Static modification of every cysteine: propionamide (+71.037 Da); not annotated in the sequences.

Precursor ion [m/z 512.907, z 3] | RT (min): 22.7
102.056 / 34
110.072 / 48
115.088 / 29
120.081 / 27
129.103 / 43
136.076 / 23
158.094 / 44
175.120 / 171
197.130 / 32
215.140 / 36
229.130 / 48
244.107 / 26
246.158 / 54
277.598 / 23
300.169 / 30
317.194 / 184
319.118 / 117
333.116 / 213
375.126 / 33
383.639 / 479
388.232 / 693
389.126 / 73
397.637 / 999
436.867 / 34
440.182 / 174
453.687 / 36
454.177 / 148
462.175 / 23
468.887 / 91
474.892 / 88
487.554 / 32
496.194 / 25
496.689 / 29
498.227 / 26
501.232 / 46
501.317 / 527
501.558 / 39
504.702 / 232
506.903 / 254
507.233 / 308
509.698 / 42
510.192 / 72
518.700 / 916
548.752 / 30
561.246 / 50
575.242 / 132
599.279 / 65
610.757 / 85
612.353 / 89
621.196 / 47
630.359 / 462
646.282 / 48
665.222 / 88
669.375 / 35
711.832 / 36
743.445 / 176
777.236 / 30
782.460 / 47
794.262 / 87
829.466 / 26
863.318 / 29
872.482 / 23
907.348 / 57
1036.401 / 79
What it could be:
1. NPQTGEEIEIAAAR with a calcium ion in place of two protons (+37.947 Da); the site is not settled (very likely)
Matched peaks: 102.056 (immonium E), 158.094 (y1-NH3), 175.120 (y1), 229.130 (y2-NH3), 246.158 (y2), 300.169 (y3-NH3), 317.194 (y3), 388.232 (y4), 474.892 (y13+++), 498.227 (b5), 501.317 (y5), 506.903 (precursor-H2O+++), 507.233 (precursor-NH3+++), 548.752 (y10++), 599.279 (y11++), 612.353 (y6-H2O), 630.359 (y6), 665.222 (b6), 711.832 (y13++), 743.445 (y7), 777.236 (b7-NH3), 794.262 (b7), 872.482 (y8), 907.348 (b8), 1036.401 (b9)

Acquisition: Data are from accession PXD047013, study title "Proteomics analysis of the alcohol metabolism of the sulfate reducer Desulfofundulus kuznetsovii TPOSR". The sample comes from Desulfofundulus sp. TPOSR. Conditions of this sample: strain: TPOSR (DSM 110707); genome: GCF_011393055.1; material: cells; treatment: lactate (20 mM) as electron donor; time: mid-exponential phase. The proteins underwent trypsin digestion. Fragmentation was carried out by HCD, with Orbitrap Exploris 480 as the instrument.